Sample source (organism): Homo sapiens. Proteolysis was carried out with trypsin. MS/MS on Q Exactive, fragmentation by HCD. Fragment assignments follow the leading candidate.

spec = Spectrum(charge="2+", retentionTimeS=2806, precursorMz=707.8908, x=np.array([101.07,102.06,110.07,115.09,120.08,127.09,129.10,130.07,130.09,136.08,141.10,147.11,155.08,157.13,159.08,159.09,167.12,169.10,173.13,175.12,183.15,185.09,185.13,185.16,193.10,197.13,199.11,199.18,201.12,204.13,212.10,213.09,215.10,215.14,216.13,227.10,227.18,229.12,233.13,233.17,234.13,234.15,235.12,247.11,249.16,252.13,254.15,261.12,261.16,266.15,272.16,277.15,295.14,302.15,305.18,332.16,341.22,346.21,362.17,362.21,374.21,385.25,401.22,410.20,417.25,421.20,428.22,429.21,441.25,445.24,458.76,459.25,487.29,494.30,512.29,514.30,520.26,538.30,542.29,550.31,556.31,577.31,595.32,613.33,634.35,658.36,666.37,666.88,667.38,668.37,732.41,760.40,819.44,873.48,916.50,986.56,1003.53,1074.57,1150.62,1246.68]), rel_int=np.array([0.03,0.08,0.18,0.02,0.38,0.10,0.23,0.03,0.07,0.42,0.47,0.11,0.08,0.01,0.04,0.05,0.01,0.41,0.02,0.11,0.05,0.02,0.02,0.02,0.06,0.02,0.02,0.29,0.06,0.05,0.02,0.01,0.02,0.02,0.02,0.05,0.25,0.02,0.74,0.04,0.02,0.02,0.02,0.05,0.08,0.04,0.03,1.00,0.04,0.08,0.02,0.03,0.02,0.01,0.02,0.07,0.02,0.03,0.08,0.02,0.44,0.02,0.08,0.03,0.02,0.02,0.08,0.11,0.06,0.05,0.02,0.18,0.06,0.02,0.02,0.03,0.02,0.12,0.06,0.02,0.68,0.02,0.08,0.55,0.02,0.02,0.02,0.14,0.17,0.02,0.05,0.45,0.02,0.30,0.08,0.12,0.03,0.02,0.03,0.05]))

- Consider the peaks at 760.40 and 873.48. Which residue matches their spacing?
  That is a gap of 113.08, so it matches leucine or isoleucine (L/I) (residue mass 113.08).

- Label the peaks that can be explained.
  int. PY 261.12, int. PY-CO 233.13, y6 556.31, y7 613.33, a2 141.10, y8 760.40, int. PYI 374.21, Y immonium 136.08, b2 169.10, F immonium 120.08, y9 873.48, int. II-CO 199.18, int. II 227.18, y1-H2O 129.10, y5 459.25, y6-H2O 538.30, y10 986.56, b4 429.21, y1 147.11, int. GP-CO 127.09, int. YI-CO 249.16, a4 401.22, int. GP 155.08, b3 266.15, y7-H2O 595.32, y1-NH3 130.09, int. APY 332.16, int. PYII 487.29, y5-H2O 441.25, b5 542.29, y2 204.13, int. APYI 445.24, y12 1246.68, int. GT 159.08, int. GPP 252.13, int. PPGTG 410.20, a5 514.30, int. YI 277.15, y3 305.18, int. FGP 302.15

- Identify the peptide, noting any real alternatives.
  * PAPYIIFGPPGTGK | high

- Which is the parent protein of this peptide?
  Helicase MOV-10 (MOV10, Q9HCE1), residues 517 to 530.

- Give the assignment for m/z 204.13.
  m/z 204.13 is labelled y2, which refers to the last 2 residues (GK), charge 1+.

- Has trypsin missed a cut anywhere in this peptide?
  None were missed.